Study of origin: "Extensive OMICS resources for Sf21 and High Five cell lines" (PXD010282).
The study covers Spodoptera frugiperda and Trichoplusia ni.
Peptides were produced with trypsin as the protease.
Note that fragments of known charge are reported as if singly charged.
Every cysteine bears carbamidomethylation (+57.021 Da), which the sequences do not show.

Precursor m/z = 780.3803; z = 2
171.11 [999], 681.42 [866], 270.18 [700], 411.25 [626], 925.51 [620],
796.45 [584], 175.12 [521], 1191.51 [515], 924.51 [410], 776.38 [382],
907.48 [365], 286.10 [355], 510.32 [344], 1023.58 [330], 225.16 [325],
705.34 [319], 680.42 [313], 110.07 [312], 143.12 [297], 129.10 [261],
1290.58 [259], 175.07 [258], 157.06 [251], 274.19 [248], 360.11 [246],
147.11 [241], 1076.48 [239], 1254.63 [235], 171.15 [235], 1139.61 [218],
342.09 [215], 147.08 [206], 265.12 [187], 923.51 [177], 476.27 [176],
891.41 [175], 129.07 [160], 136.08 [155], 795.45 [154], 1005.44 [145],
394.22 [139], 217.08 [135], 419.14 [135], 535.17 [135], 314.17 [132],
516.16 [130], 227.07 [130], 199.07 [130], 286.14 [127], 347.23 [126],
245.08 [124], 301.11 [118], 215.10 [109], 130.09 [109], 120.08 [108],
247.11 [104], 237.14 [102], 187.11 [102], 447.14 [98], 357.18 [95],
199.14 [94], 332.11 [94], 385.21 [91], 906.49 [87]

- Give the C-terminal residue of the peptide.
  Lysine, K.

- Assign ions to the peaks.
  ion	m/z
y1-H2O	129.10
y1-NH3	130.09
a2	143.12
y1	147.11
b2	171.11
b3	270.18
internal VDA	286.14
internal DAN	301.11
internal VVD	314.17
internal DES	332.11
y3	347.23
internal AVVD	385.21
y4	476.27
y7	705.34
y8	776.38
y9	891.41
y10	1005.44
y11	1076.48
y12	1191.51
y13	1290.58

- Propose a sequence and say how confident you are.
  #1 VAVVDANDAGGDESLK (0.99)

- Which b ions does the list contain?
  b2 and b3.

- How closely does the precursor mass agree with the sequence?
  Error -0.9 ppm vs. calculated m/z 780.3810.